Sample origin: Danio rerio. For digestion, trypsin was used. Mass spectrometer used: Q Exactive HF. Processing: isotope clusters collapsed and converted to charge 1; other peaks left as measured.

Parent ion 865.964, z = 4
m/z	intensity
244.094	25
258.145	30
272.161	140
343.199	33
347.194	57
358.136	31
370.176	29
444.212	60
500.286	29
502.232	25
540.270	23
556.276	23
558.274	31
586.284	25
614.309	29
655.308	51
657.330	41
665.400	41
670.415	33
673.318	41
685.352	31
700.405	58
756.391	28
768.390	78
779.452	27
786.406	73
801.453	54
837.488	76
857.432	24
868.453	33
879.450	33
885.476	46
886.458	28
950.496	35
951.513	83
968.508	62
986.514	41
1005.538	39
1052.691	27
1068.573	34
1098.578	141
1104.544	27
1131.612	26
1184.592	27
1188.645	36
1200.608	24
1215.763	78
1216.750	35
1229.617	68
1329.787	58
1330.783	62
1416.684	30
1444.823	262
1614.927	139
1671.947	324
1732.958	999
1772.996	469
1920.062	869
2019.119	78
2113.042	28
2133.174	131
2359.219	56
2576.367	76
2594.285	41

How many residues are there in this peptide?
34 residues long.

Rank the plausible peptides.
SIAAGGTDIVTVDGANVFTGGLN[Deamidated]NYLLRPIIAEK [95%]

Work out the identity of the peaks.
int DGA (244.09), y2-H2O (258.15), b3 (272.16), b4 (343.20), y3 (347.19), int DGAN (358.14), b7-H2O (540.27), b8-H2O (655.31), y11^2 (665.40), y6 (670.42), b8 (673.32), b9-H2O (768.39), y13^2 (779.45), b9 (786.41), b10 (885.48), y17-H2O^2 (951.51), y27^3 (968.51), b11 (986.51), y9 (1052.69), y22^2 (1188.65), b13 (1200.61), y10 (1215.76), y11 (1329.79), y11 iso1 (1330.78), y12 (1444.82), y14 (1614.93), y15 (1671.95), y16 (1773.00), y17 (1920.06), y18 (2019.12), y19 (2133.17), y22-NH3 (2359.22), y24 (2576.37)

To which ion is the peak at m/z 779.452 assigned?
m/z 779.452: y13^2, the last 13 residues (LNNYLLRPIIAEK), charge 2+.